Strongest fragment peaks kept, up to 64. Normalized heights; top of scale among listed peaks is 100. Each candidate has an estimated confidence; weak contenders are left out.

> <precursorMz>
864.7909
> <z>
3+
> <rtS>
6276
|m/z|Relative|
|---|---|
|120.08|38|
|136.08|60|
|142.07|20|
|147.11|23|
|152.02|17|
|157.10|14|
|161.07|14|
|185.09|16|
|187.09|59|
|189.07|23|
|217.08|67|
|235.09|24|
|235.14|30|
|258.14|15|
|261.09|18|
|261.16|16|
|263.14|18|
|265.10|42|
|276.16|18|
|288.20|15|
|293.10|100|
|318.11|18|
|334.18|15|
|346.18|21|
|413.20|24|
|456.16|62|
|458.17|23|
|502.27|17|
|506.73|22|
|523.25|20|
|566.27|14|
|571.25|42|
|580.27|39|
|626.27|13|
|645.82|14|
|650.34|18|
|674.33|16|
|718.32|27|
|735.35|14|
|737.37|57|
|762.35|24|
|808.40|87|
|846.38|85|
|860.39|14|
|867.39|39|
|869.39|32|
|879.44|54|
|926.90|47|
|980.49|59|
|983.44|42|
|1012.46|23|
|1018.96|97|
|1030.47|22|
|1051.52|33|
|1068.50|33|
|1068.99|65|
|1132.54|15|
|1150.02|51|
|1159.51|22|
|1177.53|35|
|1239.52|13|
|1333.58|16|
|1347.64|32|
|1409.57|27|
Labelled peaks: 147.11 [y1] | 261.16 [y2] | 523.25 [y4] | 185.09 [b2] | 413.20 [b4] | 879.44 [b8-NH3] | 157.10 [a2] | 120.08 [imm(F)]
Proposed sequence: PSLDLLEQQHQLIQEALIFDNK (30%); or other (70%)
Observed mass: 2591.351 Da

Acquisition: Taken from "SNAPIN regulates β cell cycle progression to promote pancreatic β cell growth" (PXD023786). This sample is of Mus musculus origin. Experimental condition: strain: Min6; material: pancreatic beta cell line cells; treatment: anti-Flag pull-down; extract: Flag immunoprecipitation eluate. Proteolysis: trypsin. Instrument and fragmentation method: Orbitrap Fusion Lumos, HCD.